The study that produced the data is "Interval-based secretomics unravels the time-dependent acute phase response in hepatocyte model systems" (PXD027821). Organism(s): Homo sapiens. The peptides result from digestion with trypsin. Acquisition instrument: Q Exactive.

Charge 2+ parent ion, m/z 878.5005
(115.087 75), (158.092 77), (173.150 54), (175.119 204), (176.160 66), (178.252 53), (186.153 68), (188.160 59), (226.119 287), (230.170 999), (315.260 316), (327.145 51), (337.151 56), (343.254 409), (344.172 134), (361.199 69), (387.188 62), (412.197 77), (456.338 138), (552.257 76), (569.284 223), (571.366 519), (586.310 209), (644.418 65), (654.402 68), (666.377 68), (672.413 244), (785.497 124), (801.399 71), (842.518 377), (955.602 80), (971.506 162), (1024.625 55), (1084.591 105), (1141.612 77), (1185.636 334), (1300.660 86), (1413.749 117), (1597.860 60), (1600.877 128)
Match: [TMT6plex]-LLDTIGISQPQWR (99%)
Theoretical neutral mass: 1754.9882 Da
Error: -1.0 ppm
Share of listed intensity explained: 86%
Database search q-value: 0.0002
Protein's organism: Homo sapiens
Measured neutral mass: 1754.986 Da
Stretches of unproven order: S8-Q9, P10-Q11
Matched peaks: 158.09 [y1-NH3] | 175.12 [y1] | 226.12 [internal QP] | 230.17 [tag ion] | 315.26 [a1] | 343.25 [b1] | 344.17 [y2-NH3] | 361.20 [y2] | 387.19 [internal DTIG] | 412.20 [internal PQW] | 456.34 [b2] | 569.28 [y4-NH3] | 571.37 [b3] | 586.31 [y4] | 644.42 [a4] | 654.40 [b4-H2O] | 672.41 [b4] | 785.50 [b5] | 801.40 [y6] | 842.52 [b6] | 955.60 [b7] | 971.51 [y8] | 1024.63 [b8-H2O] | 1084.59 [y9] | 1185.64 [y10] | 1300.66 [y11] | 1413.75 [y12]